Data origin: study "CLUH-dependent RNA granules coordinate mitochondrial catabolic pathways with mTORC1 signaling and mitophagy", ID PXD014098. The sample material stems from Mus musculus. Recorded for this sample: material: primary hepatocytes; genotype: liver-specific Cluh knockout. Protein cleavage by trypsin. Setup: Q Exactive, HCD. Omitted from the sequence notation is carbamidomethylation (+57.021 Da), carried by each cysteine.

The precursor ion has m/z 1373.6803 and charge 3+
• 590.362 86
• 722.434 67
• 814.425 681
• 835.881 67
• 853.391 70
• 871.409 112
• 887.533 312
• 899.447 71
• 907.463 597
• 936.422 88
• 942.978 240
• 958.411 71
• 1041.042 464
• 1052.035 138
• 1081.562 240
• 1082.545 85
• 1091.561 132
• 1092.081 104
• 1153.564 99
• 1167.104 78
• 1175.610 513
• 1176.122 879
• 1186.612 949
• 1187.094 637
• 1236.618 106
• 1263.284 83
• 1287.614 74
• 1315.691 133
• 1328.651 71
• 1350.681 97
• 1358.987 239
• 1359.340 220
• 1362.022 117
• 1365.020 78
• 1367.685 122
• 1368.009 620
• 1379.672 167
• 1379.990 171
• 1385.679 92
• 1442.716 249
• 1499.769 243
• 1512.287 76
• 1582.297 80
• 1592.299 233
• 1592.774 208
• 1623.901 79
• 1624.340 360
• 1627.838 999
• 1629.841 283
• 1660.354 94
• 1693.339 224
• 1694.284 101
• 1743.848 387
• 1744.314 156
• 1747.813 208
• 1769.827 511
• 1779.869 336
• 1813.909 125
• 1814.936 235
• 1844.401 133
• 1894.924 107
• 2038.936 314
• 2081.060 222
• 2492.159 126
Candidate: unidentified
Measured neutral mass: 4118.019 Da